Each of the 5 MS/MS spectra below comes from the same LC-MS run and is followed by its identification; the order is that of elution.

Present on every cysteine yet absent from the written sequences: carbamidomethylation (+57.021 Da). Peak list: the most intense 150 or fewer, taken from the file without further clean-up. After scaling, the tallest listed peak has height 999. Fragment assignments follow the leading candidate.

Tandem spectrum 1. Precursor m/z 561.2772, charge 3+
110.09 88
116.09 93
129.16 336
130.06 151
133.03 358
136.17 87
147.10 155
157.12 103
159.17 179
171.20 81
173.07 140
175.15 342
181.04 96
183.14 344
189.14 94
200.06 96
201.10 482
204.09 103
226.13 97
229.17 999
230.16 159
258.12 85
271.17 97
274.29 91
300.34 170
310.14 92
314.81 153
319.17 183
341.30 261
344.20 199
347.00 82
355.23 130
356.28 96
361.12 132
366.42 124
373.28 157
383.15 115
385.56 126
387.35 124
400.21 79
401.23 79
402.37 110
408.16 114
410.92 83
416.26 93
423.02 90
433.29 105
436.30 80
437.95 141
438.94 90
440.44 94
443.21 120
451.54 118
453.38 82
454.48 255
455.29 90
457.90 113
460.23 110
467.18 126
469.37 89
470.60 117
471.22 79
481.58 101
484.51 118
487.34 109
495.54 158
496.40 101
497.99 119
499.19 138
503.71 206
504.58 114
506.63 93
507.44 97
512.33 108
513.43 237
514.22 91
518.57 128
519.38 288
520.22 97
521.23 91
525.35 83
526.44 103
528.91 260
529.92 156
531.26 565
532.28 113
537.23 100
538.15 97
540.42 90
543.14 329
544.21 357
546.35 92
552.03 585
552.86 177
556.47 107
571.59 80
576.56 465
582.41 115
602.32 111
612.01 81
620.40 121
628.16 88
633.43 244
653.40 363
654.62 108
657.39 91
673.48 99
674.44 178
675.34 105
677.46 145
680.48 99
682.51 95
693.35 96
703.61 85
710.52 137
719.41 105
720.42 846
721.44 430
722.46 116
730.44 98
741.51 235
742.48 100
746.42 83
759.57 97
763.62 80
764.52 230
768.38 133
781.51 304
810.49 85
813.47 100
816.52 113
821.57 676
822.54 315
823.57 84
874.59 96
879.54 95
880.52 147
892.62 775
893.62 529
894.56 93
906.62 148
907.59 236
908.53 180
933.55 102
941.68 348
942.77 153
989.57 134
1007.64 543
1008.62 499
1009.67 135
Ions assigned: 147.10 -> y1 +K, 341.30 -> y3 +HG, 582.41 -> y5 +QL, 653.40 -> y6 +A, 781.51 -> y7 +Q, 471.22 -> y8++ +C, 576.56 -> y10++ +PI, 612.01 -> y11++ +A, 719.41 -> y13++ +QS, 373.28 -> b3 +M(+15.99)PQ, 460.23 -> b4 +S, 531.26 -> b5 +A, 741.51 -> b7 +PI, 129.16 -> y1-H2O, 436.30 -> y4-H2O, 355.23 -> b3-H2O, 768.38 -> b14++ or y14++, 110.09 -> imm H, 532.28 -> b5 M+1, 742.48 -> b7 M+1
Proposed sequence: M(+15.99)PQSAPICQAQLHGK [0.99]
Chemical formula: C70H116N22O22S2; Intensity explained: 15%; Bond coverage: 10 of 14

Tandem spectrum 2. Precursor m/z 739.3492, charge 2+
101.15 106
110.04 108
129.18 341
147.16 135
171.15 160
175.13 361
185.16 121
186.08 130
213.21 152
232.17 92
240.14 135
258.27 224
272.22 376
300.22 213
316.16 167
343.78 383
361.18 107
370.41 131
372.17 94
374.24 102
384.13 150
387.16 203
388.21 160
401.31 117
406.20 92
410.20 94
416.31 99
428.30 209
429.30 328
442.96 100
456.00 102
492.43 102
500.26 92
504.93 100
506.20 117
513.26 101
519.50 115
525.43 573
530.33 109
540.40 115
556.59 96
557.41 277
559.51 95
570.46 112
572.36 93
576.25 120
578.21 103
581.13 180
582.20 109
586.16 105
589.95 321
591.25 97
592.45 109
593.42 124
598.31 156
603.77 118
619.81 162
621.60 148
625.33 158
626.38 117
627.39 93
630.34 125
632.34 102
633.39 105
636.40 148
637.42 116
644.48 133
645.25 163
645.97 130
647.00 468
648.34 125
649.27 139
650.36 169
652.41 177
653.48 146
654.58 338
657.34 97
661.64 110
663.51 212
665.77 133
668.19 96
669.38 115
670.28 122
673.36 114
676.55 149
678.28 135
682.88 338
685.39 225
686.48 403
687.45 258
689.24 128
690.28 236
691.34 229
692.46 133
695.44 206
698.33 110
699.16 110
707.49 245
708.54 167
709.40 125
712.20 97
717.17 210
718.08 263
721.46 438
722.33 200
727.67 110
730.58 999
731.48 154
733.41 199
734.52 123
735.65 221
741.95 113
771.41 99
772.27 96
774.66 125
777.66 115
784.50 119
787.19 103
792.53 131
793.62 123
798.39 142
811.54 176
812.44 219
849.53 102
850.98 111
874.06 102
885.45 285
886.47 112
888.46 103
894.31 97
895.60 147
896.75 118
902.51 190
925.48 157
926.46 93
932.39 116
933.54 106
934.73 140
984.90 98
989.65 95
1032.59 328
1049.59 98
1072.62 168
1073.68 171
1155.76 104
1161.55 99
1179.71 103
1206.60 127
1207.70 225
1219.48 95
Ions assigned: 175.13 -> y1 +R, 428.30 -> y3 +RP, 557.41 -> y4 +E, 686.48 -> y5 +E, 902.51 -> y7 +TD, 1049.59 -> y8 +F, 525.43 -> y8++, 589.95 -> y9++ +E, 654.58 -> y10++ +E, 682.88 -> y11++ +G, 171.15 -> b2 +LG, 300.22 -> b3 +E, 429.30 -> b4 +E, 576.25 -> b5 +F, 1206.60 -> b10, 540.40 -> y4-NH3, 669.38 -> y5-NH3, 272.22 -> y2 or a3, 401.31 -> a4 or y6++, 1032.59 -> y8-NH3 or b9-H2O, 730.58 -> p-H2O++
Proposed sequence: LGEEFTDEERPR [0.99]
Chemical formula: C62H96N18O24; Intensity explained: 25%; Bond coverage: 10 of 11

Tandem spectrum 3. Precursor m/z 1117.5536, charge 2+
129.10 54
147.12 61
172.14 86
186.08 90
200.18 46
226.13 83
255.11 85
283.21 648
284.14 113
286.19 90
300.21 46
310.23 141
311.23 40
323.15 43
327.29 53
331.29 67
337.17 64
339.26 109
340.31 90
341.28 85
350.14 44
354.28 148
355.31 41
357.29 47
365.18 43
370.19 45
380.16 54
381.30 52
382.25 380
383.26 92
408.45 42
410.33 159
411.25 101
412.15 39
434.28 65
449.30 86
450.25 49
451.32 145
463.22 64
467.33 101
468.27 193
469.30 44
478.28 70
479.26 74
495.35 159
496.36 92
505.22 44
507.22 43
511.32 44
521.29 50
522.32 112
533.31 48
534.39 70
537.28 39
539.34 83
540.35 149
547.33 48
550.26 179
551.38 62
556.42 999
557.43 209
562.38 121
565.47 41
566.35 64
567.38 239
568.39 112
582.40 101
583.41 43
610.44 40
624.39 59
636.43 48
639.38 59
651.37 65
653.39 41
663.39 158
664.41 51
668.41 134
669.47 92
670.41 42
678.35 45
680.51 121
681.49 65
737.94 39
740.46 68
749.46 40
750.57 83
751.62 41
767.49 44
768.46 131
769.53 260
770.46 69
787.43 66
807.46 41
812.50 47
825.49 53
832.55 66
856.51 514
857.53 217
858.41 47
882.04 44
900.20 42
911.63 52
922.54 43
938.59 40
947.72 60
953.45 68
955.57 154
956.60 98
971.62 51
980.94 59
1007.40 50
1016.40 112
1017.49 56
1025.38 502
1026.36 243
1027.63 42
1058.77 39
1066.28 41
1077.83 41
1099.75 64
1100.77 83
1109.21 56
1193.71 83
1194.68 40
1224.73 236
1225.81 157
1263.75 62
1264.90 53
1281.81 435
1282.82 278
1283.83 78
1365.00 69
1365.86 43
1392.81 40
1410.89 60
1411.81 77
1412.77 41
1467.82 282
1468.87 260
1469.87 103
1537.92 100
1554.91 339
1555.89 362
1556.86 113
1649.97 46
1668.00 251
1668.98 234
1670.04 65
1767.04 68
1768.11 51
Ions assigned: 310.23 -> y2 +YK, 540.35 -> y4 +ET, 668.41 -> y5 +Q, 769.53 -> y6 +T, 856.51 -> y7 +S, 955.57 -> y8 +V, 1224.73 -> y11 +PTA, 1281.81 -> y12 +G, 1410.89 -> y13 +E, 1467.82 -> y14 +G, 1554.91 -> y15 +S, 1668.00 -> y16 +L, 1767.04 -> y17 +V, 1025.38 -> y20++ +PGQ, 186.08 -> b2 +AN, 283.21 -> b3 +P, 340.31 -> b4 +G, 468.27 -> b5 +Q, 567.38 -> b6 +V, 680.51 -> b7 +L, 767.49 -> b8 +S, 522.32 -> y4-H2O, 651.37 -> y5-NH3, 938.59 -> y8-NH3, 1263.75 -> y12-H2O, 1392.81 -> y13-H2O, 1649.97 -> y16-H2O, 451.32 -> b5-NH3, 550.26 -> b6-NH3, 663.39 -> b7-NH3, 749.46 -> b8-H2O, 750.57 -> b8-NH3, 807.46 -> b9-NH3, 255.11 -> a3, 539.34 -> a6, 469.30 -> b5 M+1, 551.38 -> b6-NH3 M+1, 568.39 -> b6 M+1, 664.41 -> b7-NH3 M+1, 681.49 -> b7 M+1, 751.62 -> b8-NH3 M+1, 770.46 -> y6 M+1, 857.53 -> y7 M+1, 956.60 -> y8 M+1, 1225.81 -> y11 M+1, 1264.90 -> y12-H2O M+1, 1282.82 -> y12 M+1, 1468.87 -> y14 M+1, 1555.89 -> y15 M+1, 1668.98 -> y16 M+1, 1768.11 -> y17 M+1
Proposed sequence: ANPGQVLSGEGPTAVSTQETYK [0.99]
Chemical formula: C95H152N26O36; Intensity explained: 51%; Bond coverage: 16 of 21

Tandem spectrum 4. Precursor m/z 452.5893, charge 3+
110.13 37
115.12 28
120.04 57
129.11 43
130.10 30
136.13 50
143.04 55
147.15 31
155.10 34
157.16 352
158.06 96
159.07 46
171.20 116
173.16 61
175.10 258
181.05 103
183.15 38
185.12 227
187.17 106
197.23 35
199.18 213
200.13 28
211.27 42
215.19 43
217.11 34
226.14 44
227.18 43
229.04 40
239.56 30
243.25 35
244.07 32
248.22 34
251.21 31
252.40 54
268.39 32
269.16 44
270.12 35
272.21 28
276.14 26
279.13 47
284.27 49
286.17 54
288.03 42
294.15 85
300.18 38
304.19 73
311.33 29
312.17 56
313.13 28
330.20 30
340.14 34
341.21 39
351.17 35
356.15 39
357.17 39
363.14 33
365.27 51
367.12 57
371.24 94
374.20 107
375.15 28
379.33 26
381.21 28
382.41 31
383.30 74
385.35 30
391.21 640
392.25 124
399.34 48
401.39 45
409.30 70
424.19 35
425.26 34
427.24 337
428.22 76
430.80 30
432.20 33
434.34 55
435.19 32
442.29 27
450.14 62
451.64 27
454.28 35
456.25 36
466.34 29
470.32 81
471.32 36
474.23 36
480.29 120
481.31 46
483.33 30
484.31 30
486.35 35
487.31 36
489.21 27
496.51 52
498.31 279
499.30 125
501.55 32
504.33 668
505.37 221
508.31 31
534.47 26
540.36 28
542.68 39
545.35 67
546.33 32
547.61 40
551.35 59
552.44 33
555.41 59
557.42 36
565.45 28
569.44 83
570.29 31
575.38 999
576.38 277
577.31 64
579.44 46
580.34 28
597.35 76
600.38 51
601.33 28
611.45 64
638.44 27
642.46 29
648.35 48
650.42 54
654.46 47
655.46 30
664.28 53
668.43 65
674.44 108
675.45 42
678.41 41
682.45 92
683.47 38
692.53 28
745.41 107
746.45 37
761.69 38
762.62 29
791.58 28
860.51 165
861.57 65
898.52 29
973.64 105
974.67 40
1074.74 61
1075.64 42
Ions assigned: 175.10 -> y1 +R, 304.19 -> y2 +E, 391.21 -> y3 +S, 504.33 -> y4 +L, 575.38 -> y5 +A, 674.44 -> y6 +V, 745.41 -> y7 +A, 860.51 -> y8 +D, 973.64 -> y9 +I, 185.12 -> b2 +LA, 383.30 -> b4 +PT, 611.45 -> b6 +ID, 682.45 -> b7 +A, 427.24 -> b9++ +VA, 374.20 -> y3-NH3, 157.16 -> a2 or y1-H2O, 375.15 -> y3-NH3 M+1, 392.25 -> y3 M+1, 505.37 -> y4 M+1, 576.38 -> y5 M+1, 675.45 -> y6 M+1, 683.47 -> b7 M+1, 746.45 -> y7 M+1, 861.57 -> y8 M+1, 974.67 -> y9 M+1
Proposed sequence: LAPTIDAVALSER [0.99]
Chemical formula: C59H102N16O20; Intensity explained: 47%; Bond coverage: 10 of 12

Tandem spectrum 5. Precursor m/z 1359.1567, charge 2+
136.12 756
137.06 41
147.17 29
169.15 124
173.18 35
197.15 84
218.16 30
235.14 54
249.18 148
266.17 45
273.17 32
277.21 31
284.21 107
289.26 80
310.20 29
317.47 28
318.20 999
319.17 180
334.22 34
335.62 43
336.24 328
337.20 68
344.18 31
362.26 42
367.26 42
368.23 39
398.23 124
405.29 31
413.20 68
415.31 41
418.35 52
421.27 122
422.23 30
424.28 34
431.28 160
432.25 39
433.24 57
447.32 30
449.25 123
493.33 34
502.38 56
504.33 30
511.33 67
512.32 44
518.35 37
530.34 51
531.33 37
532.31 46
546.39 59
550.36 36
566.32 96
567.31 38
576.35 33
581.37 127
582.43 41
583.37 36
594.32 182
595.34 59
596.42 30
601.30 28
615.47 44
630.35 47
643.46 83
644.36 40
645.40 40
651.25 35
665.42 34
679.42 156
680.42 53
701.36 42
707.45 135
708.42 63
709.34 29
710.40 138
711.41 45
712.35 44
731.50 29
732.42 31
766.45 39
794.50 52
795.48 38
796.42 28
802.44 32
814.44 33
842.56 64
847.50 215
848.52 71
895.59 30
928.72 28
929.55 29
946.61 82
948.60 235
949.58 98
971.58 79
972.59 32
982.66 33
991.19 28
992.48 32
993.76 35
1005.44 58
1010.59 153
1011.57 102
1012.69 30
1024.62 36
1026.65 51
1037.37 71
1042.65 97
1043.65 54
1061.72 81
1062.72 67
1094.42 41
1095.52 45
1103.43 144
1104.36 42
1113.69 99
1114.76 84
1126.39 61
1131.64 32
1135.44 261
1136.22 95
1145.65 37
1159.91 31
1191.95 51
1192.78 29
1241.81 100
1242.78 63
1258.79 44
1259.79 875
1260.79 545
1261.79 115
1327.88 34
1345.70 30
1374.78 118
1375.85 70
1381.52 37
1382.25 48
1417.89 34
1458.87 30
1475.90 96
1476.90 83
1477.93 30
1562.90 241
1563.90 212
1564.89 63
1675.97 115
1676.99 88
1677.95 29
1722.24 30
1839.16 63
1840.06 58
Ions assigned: 147.17 -> y1 +K, 218.16 -> y2 +A, 289.26 -> y3 +A, 418.35 -> y4 +E, 581.37 -> y5 +Y, 710.40 -> y6 +E, 847.50 -> y7 +H, 948.60 -> y8 +T, 1061.72 -> y9 +L, 1259.79 -> y11 +PT, 1374.78 -> y12 +D, 1475.90 -> y13 +T, 1562.90 -> y14 +S, 1675.97 -> y15 +L, 1135.44 -> y20++, 173.18 -> b2 +AT, 336.24 -> b3 +Y, 449.25 -> b4 +I, 546.39 -> b5 +P, 645.40 -> b6 +V, 732.42 -> b7 +S, 1042.65 -> b9 +M(+15.99)Y, 1458.87 -> b13, 1145.65 -> y10-NH3, 318.20 -> b3-H2O, 431.28 -> b4-H2O, 1024.62 -> b9-H2O, 421.27 -> a4, 518.35 -> a5, 1241.81 -> b22-H2O++ or y11-H2O, 136.12 -> imm Y, 432.25 -> b4-H2O M+1, 582.43 -> y5 M+1, 711.41 -> y6 M+1, 848.52 -> y7 M+1, 949.58 -> y8 M+1, 1062.72 -> y9 M+1, 1260.79 -> y11 M+1, 1375.85 -> y12 M+1, 1476.90 -> y13 M+1, 1563.90 -> y14 M+1, 1676.99 -> y15 M+1
Proposed sequence: ATYIPVSM(+15.99)YLSTDPTLTHEYEAAK [0.99]
Chemical formula: C122H185N27O41S; Intensity explained: 54%; Bond coverage: 20 of 23

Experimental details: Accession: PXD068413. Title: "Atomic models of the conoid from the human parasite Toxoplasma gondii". Sample organism: Toxoplasma gondii. Proteins were proteolysed with trypsin. Acquired on Orbitrap Eclipse. Low-resolution MS/MS; allow 0.5 m/z on fragment masses.